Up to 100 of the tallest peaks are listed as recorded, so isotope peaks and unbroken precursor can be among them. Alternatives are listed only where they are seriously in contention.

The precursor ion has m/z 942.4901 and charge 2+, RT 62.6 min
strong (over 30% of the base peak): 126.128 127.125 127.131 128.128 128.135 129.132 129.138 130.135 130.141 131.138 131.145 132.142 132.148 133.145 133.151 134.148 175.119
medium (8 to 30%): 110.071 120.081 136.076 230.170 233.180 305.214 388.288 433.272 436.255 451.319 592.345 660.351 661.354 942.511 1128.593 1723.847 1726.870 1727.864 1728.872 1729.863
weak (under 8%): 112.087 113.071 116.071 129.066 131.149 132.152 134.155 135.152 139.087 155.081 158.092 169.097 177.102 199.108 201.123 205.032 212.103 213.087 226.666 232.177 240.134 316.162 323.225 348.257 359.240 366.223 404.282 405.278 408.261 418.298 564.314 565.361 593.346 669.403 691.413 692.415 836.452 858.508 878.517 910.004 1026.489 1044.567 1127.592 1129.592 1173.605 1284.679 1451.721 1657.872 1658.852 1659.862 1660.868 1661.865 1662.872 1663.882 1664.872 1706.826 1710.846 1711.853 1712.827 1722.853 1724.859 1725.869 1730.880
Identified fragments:
R-NH3 immonium: 112.087
F immonium: 120.081
tag reporter: 126.128
tag reporter: 127.125
tag reporter: 127.131
tag reporter: 128.128
tag reporter: 128.135
tag reporter: 129.132
tag reporter: 129.138
tag reporter: 130.135
tag reporter: 130.141
tag reporter: 131.138
tag reporter: 131.145
tag reporter: 131.149
tag reporter: 132.142
tag reporter: 132.148
tag reporter: 132.152
tag reporter: 133.145
tag reporter: 133.151
tag reporter: 134.148
tag reporter: 134.155
tag reporter: 135.152
y1-NH3: 158.092
y1: 175.119
whole tag: 305.214
y3: 359.240
a1: 405.278
b1: 433.272
b2: 564.314
y8: 858.508
b6: 1026.489
y10: 1044.567
y11: 1173.605
y13: 1451.721
Putative peptide: (tmtpro)-QMFEGEVASLEALR [99%]
Mods: a TMTpro tag on the N-terminus
Formula: C76[13C]7H135N19[15N]2O26S
Mass error: -6.7 ppm
Bond coverage: 7 of 13
Measured neutral mass: 1882.966 Da

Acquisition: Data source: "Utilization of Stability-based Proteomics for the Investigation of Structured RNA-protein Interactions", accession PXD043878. Taxon: Homo sapiens. The digestion used trypsin. Measured on Orbitrap Exploris 480 (HCD).